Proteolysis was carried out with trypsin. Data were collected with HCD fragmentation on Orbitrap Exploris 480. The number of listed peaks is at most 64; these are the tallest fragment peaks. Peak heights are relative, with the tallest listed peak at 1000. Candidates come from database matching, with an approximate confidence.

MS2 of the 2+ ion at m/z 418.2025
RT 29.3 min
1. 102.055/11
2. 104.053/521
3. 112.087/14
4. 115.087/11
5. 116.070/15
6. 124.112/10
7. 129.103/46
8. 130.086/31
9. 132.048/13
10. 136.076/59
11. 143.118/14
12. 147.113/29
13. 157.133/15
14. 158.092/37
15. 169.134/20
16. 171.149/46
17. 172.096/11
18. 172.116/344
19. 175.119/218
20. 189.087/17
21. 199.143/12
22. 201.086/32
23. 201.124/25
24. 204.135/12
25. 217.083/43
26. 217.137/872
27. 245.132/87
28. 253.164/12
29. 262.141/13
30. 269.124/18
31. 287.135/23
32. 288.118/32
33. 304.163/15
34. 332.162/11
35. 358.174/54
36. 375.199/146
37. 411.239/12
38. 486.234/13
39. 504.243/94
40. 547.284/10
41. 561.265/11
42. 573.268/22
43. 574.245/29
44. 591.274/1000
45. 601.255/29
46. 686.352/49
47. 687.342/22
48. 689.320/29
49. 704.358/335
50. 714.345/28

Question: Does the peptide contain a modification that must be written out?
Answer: No.

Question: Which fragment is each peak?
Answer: E immonium 102.06, M immonium 104.05, R-NH3 immonium 112.09, y1-NH3 158.09, y1 175.12, internal-SE-CO 189.09, internal-EA 201.09, internal-LS 201.12, internal-SE 217.08, a2 217.14, b2 245.13, y2-NH3 287.14, internal-SEA 288.12, y2 304.16, b3 332.16, y3-NH3 358.17, y3 375.20, y4-H2O 486.23, y4 504.24, y5-H2O 573.27, y5-NH3 574.25, y5 591.27, y6-H2O 686.35, y6 704.36

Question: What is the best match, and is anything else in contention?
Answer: MLSEAER (very high, 99%)

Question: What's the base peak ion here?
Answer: The annotation at m/z 591.274 is y5, which stands for the last 5 residues (SEAER), charge 1+.